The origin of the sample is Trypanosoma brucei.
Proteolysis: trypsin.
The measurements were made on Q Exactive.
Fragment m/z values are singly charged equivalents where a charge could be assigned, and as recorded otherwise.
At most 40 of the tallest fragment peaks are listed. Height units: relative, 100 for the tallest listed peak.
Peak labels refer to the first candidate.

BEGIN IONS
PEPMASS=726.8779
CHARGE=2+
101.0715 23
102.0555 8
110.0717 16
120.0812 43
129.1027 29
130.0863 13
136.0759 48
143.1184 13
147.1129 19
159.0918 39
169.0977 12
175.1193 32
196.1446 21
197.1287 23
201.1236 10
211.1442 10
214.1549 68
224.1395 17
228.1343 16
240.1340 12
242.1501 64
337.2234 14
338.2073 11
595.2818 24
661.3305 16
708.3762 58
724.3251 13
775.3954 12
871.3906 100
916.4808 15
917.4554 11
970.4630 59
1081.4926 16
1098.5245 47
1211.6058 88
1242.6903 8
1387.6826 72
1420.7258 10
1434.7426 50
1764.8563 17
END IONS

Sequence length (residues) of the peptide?
11 residues in total.

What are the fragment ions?
y1 = 175.1193, y4 = 595.2818, y5 = 724.3251, y6 = 871.3906, y7 = 970.4630, y8 = 1098.5245, y9 = 1211.6058, b2 = 242.1501, y8-NH3 = 1081.4926, b2-H2O = 224.1395, b3-H2O = 337.2234, b3-NH3 = 338.2073, a1 = 101.0715, a2 = 214.1549, internal QV = 228.1343, immonium E = 102.0555, immonium F = 120.0812, immonium Y = 136.0759

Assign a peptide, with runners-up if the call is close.
1) QIIQVFEEYQR: 0.99

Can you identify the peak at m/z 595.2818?
The annotation at m/z 595.2818 is y4, which stands for the last 4 residues (EYQR), charge 1+.

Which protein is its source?
Sperm-associated antigen 6 (TB927.1.2670, Q4GYV5), residues 5 to 15.